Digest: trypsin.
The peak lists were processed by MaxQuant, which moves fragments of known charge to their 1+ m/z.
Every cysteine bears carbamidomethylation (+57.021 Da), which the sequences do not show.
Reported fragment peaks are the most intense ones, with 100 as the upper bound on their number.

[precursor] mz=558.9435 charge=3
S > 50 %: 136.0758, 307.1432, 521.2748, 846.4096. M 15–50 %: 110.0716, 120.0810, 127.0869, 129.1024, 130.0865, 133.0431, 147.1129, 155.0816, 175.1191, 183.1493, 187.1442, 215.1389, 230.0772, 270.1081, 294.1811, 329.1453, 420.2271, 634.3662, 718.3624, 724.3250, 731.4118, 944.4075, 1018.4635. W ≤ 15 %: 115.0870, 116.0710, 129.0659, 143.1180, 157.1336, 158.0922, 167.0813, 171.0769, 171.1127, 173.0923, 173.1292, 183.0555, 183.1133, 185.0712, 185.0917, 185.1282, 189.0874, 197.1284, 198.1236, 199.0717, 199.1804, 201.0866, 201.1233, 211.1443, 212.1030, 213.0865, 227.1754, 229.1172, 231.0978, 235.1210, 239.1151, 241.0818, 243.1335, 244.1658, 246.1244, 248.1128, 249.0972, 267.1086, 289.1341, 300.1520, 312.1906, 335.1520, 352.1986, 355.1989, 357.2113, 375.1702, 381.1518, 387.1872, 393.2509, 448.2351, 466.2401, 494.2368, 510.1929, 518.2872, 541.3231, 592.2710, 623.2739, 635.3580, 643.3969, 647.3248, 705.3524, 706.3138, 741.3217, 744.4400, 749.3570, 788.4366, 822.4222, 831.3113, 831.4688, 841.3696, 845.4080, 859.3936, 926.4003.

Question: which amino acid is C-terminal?
K = lysine.

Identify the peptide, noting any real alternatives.
1. LDQHETYGPITICK 99%

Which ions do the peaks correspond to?
110.0716 is immonium H | 129.1024 is y1-H2O+ | 130.0865 is y1-NH3+ | 133.0431 is immonium C(cam) | 136.0758 is immonium Y | 147.1129 is y1+ | 201.1233 is a2+ | 229.1172 is b2+ | 289.1341 is y2-H2O+ | 294.1811 is int PIT-H2O | 307.1432 is y2+ | 312.1906 is int PIT | 375.1702 is int TIC | 381.1518 is int DQH | 420.2271 is y3+ | 466.2401 is a4+ | 494.2368 is b4+ | 510.1929 is int DQHE | 521.2748 is y4+ | 623.2739 is b5+ | 634.3662 is y5+ | 706.3138 is b6-H2O+ | 724.3250 is b6+ | 731.4118 is y6+ | 788.4366 is y7+ | 926.4003 is b8-H2O+ | 944.4075 is b8+

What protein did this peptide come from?
Double-strand-break repair protein rad21 homolog isoform X1 (LOC118269626, A0A9R0F4Z5, Spodoptera frugiperda), residues 920 to 933 (not unique: other genes encoding it, 1).